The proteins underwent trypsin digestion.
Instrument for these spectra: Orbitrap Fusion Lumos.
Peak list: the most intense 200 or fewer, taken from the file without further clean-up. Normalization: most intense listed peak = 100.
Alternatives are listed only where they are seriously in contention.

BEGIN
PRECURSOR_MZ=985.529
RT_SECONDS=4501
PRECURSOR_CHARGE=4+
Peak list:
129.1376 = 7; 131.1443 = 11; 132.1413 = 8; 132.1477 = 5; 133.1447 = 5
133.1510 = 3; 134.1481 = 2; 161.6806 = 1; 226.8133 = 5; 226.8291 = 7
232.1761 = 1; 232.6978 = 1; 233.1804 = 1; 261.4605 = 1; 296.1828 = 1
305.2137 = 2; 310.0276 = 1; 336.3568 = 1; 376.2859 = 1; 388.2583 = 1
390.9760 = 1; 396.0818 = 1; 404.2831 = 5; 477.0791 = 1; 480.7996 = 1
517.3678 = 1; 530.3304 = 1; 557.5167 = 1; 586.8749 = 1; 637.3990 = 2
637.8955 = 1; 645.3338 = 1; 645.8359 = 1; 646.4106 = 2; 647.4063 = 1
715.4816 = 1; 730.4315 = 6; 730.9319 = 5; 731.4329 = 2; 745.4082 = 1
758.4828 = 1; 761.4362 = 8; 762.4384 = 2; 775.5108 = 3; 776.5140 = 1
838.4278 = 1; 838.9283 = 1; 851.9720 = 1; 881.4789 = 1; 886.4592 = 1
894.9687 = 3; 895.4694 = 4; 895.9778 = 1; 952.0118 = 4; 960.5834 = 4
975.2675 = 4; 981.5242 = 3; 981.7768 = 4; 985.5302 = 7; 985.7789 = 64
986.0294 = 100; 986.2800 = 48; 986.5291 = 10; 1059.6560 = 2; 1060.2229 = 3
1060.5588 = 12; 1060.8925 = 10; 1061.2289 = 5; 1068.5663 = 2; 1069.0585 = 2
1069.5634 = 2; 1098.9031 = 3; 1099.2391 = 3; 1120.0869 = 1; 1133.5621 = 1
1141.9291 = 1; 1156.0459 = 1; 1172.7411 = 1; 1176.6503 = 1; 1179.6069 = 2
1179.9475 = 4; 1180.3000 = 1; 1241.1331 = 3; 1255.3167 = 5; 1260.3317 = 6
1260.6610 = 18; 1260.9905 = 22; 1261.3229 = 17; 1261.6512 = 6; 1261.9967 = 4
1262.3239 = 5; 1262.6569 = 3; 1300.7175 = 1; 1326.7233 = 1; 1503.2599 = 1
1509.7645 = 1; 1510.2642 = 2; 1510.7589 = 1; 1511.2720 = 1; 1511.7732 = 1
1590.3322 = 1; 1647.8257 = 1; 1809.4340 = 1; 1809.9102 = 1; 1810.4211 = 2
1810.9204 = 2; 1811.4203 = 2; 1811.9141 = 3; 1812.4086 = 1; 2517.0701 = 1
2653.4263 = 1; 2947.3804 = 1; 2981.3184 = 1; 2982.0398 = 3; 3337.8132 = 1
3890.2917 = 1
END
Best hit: [+304.2071]-VLEN[+0.9840]AEGDRTTPSIIAYTQDGETLVGQPAK[+304.2071]R
Confidence: 0.99
Formula: C158[13C]14H282N42[15N]4O58; Matched intensity: 24%; Bonds covered: 16 of 30; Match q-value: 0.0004; Residues whose order the peaks leave open: A5-D8, T10-S13, I15-Y17, Q19-D20, G21-E22, G26-Q27, P28-R31
What each peak is: 129.1376 reporter, 131.1443 reporter, 132.1413 reporter, 132.1477 reporter, 133.1447 reporter, 133.1510 reporter, 134.1481 reporter, 305.2137 cleaved tag, 376.2859 a1, 388.2583 y4^2+, 404.2831 b1, 480.7996 y6^2+, 517.3678 b2, 530.3304 y7^2+, 586.8749 y8^2+, 637.3990 y9^2+, 637.8955 y9^2+ isotope, 645.3338 b9^2+, 645.8359 b9^2+ isotope, 646.4106 b3, 730.4315 y11^2+, 730.9319 y11^2+ isotope, 731.4329 y11^2+ 2nd isotope, 758.4828 y4-NH3, 761.4362 b4, 762.4384 b4 isotope, 775.5108 y4, 776.5140 y4 isotope, 838.4278 b13^2+, 838.9283 b13^2+ isotope, 851.9720 y13^2+, 886.4592 b14-NH3^2+, 894.9687 b14^2+, 895.4694 b14^2+ isotope, 895.9778 b14^2+ 2nd isotope, 960.5834 y6, 985.5302 parent^4+, 1059.6560 y7, 1060.2229 y27^3+, 1068.5663 b17^2+, 1069.0585 b17^2+ isotope, 1069.5634 b17^2+ 2nd isotope, 1133.5621 b8, 1172.7411 y8, 1509.7645 b26-H2O^2+, 1510.2642 b26-H2O^2+ isotope, 1510.7589 b26-H2O^2+ 2nd isotope, 1511.2720 b26-H2O^2+ 3rd isotope